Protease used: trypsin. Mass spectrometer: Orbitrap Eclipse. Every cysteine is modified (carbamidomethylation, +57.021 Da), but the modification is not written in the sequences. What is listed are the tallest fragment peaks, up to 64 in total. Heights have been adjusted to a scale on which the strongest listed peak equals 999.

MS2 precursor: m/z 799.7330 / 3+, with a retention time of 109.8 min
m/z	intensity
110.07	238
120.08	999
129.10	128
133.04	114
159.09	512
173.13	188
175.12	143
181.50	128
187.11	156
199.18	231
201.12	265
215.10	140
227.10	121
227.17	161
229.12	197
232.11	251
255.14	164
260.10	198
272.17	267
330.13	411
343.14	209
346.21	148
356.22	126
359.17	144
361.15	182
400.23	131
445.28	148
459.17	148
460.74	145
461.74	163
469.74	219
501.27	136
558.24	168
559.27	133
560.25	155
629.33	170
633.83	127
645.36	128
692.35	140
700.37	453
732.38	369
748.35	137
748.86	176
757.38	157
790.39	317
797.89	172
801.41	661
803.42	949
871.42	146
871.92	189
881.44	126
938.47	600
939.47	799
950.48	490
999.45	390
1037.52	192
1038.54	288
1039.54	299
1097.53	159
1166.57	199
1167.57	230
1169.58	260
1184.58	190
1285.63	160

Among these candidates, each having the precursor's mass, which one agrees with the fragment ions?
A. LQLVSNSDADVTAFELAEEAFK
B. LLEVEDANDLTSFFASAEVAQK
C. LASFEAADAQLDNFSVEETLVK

B (LLEVEDANDLTSFFASAEVAQK).

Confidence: confident, 99%
Fragment assignments: y3 = 346.21, y4 = 445.28, y6 = 645.36, y7 = 732.38, y8 = 803.42, y9 = 950.48, y11 = 1184.58, y12 = 1285.63, y14++ = 757.38, b2 = 227.17, b3 = 356.22, b9 = 999.45, y1-H2O = 129.10, y11-H2O = 1166.57, y11-NH3 = 1167.57, y14-NH3++ = 748.86, a2 = 199.18, imm. F = 120.08